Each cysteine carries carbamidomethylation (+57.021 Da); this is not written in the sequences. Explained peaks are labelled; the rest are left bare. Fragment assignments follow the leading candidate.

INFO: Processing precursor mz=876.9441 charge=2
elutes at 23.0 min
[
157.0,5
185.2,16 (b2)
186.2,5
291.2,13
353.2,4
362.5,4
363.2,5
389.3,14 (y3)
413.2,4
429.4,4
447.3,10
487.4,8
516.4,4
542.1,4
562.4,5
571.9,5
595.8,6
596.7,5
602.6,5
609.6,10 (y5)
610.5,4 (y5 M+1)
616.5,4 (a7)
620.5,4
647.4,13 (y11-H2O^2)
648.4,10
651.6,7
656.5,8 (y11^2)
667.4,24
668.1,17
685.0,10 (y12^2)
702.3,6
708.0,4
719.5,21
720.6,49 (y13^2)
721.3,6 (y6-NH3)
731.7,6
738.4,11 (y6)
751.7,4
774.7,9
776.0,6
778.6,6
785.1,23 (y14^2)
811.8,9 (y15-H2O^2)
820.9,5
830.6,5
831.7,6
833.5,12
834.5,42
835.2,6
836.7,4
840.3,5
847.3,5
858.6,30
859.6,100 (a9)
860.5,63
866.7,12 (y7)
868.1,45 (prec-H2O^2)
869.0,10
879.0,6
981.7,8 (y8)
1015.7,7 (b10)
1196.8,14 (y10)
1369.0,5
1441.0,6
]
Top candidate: LAEAGDSKDKEGYLTR
Confidence in the match: very high
Not ruled out: nothing close
Modifications: none
Formula: C74H121N21O28
Monoisotopic mass: 1751.8690 Da
Precursor mass error: +2.7 ppm
Intensity explained: 46%
Order taken from the database: L1-A2, S7-K8, G12-Y13, L14-R16

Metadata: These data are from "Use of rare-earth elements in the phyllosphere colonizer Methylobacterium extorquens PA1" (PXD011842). The analysed material came from Methylorubrum extorquens PA1. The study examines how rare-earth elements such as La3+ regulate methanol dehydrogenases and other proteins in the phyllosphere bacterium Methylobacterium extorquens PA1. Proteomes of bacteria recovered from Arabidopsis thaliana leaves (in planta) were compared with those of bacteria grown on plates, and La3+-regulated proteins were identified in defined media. Experimental condition: strain: PA1; material: bacterial cells. Protein digestion was performed with trypsin. Recorded with HCD fragmentation (instrument: Orbitrap Fusion). Fragment tolerance: 0.5 m/z.